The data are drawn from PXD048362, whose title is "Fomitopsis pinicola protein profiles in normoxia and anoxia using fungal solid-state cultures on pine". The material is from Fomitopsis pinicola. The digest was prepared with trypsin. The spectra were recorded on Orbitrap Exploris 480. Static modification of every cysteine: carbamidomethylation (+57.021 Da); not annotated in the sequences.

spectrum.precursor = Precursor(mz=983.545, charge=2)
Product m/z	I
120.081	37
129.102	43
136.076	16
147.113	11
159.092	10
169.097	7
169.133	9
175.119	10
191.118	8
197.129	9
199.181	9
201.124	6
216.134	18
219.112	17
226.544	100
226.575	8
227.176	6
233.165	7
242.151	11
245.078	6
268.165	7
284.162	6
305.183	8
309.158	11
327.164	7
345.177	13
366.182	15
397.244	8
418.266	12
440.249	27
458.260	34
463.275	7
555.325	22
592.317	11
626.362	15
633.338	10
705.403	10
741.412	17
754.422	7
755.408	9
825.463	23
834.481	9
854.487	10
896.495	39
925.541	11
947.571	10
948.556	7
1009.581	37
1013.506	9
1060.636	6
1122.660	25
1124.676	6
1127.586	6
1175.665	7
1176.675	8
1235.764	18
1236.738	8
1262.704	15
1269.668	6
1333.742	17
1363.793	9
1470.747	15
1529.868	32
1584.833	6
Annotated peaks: y1 at 175.119; y7 at 834.481; y8 at 947.571; y9 at 1060.636; y10 at 1175.665; y11 at 1262.704; y12 at 1333.742; y14 at 1529.868; b2 at 219.112; b3 at 366.182; b6 at 633.338; a2 at 191.118; int(APV) at 268.165; imm. F at 120.081; y10 13C at 1176.675
Peptide: AFFAPVASDILTAQVIFR
Assignment confidence: confident, 99%
Mods: none | Cleavages seen: 10 of 17 | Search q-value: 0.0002 | Precursor neutral mass: 1965.075 Da